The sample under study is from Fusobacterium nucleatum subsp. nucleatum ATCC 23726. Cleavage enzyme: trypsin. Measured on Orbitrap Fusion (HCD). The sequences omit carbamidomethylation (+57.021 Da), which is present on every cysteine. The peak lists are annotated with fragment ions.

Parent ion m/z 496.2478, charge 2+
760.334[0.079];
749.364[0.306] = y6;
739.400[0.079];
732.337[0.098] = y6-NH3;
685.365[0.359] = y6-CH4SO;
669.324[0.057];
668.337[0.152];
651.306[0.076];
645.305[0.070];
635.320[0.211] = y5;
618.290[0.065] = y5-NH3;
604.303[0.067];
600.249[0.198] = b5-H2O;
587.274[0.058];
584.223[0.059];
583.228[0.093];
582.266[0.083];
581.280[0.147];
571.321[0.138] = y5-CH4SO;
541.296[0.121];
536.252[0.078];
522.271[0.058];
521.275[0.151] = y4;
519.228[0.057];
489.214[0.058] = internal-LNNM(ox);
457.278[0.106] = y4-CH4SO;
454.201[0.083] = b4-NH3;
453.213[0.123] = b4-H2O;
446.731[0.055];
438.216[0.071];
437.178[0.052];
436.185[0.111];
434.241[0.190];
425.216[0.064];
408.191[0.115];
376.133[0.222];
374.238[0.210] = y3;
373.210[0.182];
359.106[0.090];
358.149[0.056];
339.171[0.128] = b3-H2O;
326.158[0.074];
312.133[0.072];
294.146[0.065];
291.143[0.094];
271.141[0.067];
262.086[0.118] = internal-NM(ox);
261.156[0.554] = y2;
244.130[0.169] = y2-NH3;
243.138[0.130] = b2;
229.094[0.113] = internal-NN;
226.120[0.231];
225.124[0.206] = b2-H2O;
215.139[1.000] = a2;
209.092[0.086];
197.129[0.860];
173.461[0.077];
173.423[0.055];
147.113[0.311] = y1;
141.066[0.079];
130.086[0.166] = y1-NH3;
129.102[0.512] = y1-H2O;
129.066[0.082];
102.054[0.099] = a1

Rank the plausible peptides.
ELNNM(ox)INK
Probability correct: 99%